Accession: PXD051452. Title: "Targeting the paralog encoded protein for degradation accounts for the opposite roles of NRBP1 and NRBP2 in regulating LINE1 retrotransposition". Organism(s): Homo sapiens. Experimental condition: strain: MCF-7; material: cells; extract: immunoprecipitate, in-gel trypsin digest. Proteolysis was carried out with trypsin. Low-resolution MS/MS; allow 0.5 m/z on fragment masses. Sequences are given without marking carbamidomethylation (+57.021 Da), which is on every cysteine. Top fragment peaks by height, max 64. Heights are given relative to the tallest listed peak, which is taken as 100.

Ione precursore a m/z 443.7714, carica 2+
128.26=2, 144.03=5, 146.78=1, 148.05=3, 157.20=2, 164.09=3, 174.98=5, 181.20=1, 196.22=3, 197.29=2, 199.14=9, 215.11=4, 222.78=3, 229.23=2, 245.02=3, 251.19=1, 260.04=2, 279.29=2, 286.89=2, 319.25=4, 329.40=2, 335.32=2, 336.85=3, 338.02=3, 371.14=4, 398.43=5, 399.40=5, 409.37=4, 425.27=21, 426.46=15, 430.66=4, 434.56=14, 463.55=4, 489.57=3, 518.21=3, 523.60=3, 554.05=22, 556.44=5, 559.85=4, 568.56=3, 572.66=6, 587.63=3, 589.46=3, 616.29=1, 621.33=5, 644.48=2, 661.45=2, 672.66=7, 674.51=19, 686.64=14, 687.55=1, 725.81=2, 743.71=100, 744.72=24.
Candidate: [Acetyl]-TGQKVALK
Estimated confidence: very likely
Modifications: acetylation on the N-terminus; Precursor mass error: -0.1 ppm
Peaks accounted for: 556.44 -> b5, 686.64 -> y6, 687.55 -> y6 isotope, 743.71 -> y7, 744.72 -> y7 isotope